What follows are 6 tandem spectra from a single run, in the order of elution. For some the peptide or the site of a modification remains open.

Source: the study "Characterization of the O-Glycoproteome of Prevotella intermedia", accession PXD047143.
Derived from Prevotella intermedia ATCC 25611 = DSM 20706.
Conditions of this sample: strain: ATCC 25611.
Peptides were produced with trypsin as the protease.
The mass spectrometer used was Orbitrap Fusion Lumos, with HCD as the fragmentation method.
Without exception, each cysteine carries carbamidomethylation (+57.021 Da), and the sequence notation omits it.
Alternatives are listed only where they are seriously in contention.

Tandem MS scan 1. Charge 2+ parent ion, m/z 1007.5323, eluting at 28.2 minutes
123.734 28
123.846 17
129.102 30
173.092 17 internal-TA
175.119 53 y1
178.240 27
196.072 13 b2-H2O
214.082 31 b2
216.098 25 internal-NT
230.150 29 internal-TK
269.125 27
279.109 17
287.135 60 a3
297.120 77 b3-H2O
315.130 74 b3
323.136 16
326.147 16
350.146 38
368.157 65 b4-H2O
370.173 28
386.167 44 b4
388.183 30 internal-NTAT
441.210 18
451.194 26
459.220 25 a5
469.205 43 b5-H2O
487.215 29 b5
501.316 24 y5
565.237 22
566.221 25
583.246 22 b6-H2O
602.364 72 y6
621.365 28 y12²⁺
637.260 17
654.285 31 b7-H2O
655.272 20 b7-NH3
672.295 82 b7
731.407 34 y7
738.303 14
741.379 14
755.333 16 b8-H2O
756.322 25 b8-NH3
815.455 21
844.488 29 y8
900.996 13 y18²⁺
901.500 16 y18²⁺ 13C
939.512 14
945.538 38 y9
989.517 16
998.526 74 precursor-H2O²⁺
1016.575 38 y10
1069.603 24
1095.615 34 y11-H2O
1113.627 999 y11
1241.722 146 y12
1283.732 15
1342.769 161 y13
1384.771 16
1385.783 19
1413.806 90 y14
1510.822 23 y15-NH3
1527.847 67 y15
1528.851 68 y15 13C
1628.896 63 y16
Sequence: [Acetyl]-GNTATNATKPATLETGAVVR
Chance of being right: 0.75

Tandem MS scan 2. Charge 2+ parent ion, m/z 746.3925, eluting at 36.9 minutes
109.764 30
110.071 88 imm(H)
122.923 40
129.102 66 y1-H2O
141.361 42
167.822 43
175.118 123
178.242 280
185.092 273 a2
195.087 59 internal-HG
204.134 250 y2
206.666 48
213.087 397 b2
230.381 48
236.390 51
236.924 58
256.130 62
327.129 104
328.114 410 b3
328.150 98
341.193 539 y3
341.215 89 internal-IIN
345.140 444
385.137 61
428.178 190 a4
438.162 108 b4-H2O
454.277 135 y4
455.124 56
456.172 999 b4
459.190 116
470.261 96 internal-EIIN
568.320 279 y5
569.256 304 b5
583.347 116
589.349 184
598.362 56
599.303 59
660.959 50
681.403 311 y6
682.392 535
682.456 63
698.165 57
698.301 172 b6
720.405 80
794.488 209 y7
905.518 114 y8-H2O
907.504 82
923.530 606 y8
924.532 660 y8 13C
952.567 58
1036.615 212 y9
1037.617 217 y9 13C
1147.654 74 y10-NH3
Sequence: [Delta:H(2)C(2)]-ADDQIEIINIHGK
Chance of being right: 0.90

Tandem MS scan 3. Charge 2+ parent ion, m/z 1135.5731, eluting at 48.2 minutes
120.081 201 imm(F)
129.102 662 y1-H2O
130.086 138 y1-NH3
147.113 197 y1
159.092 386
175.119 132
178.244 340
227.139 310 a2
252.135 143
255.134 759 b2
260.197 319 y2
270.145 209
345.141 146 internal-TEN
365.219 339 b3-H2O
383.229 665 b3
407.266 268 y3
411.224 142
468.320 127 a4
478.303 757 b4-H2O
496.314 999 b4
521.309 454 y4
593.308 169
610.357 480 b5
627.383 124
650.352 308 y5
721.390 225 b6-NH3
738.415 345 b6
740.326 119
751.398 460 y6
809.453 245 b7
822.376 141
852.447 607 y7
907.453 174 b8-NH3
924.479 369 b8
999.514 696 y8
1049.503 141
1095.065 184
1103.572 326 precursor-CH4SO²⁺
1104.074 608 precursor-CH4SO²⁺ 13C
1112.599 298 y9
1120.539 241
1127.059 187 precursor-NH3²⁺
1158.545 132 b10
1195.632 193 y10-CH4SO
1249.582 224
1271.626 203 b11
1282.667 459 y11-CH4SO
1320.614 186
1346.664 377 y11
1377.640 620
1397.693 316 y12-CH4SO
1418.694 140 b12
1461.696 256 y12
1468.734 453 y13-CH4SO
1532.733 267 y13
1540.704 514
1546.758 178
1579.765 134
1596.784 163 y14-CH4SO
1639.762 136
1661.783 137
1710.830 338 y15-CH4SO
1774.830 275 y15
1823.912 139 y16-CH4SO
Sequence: [Delta:H(2)C(2)]-IDKLNQADSM[Oxidation]IFTTENFLK
Chance of being right: 0.80

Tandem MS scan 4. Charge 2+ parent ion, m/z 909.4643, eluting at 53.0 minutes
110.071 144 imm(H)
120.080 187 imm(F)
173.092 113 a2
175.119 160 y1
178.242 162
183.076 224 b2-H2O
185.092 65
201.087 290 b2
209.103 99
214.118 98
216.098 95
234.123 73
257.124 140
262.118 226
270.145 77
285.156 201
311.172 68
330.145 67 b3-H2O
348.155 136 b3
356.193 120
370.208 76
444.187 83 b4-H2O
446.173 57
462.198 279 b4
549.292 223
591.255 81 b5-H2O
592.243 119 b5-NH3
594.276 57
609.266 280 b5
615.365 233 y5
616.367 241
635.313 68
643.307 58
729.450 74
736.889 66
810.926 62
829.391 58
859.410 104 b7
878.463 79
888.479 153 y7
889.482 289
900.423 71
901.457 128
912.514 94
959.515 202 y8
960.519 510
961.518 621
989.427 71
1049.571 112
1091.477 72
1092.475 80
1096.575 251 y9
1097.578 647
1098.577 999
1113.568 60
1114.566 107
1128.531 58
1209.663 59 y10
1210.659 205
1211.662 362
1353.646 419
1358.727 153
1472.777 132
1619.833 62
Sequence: [Acetyl]-SAFNFIHACIPVMLR
Chance of being right: 0.75

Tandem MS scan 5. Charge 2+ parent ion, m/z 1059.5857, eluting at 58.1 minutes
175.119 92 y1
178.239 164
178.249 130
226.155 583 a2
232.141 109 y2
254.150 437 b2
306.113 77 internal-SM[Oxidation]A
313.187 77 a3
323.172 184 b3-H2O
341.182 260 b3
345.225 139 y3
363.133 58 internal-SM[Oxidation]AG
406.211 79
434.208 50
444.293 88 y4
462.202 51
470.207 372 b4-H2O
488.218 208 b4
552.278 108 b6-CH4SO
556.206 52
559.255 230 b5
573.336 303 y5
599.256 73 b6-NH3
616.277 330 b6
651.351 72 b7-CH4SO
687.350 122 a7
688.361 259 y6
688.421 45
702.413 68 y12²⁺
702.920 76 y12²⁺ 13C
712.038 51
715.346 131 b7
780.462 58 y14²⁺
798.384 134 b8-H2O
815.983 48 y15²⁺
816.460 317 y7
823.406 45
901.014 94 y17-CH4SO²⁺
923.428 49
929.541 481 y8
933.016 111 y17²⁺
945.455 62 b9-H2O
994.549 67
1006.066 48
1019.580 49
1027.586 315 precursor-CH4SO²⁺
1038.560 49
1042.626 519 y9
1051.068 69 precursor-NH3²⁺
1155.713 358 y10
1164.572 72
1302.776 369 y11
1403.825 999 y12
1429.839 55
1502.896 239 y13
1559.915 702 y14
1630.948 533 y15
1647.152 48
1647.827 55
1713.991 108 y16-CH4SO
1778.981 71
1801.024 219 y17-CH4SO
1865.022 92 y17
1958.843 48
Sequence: [Delta:H(2)C(2)]-NLSM[Oxidation]AGVTFIIIKDEVLGR
Chance of being right: 0.90

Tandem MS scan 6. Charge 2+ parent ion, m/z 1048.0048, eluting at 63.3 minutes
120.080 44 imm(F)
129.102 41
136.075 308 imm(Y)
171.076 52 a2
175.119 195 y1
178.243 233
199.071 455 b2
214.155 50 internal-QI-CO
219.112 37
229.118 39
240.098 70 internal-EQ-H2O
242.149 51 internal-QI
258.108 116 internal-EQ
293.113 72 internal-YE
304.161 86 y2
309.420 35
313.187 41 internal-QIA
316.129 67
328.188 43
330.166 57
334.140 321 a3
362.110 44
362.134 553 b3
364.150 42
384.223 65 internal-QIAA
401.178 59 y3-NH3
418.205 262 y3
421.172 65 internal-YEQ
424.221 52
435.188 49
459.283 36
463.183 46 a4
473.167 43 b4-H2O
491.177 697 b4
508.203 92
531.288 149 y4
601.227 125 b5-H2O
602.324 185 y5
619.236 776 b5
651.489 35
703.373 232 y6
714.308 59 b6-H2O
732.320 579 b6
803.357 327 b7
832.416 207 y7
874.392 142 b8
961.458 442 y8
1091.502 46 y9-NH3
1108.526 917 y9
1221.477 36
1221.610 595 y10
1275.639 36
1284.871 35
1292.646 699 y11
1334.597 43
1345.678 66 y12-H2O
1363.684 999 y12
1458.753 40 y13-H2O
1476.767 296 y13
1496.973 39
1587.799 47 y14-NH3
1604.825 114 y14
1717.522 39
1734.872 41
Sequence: [Delta:H(2)C(2)]-DGYEQIAALFEETAINER
Chance of being right: 0.90